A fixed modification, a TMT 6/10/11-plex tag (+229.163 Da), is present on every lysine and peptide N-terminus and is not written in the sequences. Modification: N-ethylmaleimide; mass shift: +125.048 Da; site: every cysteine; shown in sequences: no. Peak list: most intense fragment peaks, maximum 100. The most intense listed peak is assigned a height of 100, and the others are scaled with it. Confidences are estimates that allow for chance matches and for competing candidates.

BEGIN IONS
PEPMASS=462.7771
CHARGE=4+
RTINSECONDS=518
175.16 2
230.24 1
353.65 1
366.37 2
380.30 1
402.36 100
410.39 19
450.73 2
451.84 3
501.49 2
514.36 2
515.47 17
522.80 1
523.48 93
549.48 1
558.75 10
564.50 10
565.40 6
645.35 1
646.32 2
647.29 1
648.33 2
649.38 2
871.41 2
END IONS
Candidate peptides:
- KTDPETGKER	firm
Calculated mass: 1847.0721 Da | Explained intensity: 84% | Backbone bonds with an ion: 3 of 9 | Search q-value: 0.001 | Protein match: Glycerol-3-phosphate dehydrogenase, mitochondrial (Gpd2, Q64521) | Residues: 255-264 | Protein's organism: Mus musculus | Order not shown by the fragments: K1-D3, P4-E5, T6-E9
Ions assigned:
m/z 402.36: b_3(2+)
m/z 410.39: y_5(2+)
m/z 515.47: b_5(2+)
m/z 523.48: y_7(2+)
m/z 558.75: b_9(3+)

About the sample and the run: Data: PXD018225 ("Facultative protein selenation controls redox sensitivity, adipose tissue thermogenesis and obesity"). The sample is from Mus musculus. Digested with trypsin. Instrument: LTQ Orbitrap Velos (fragmentation by CID). Fragment masses are of low resolution, good to about 0.5 m/z.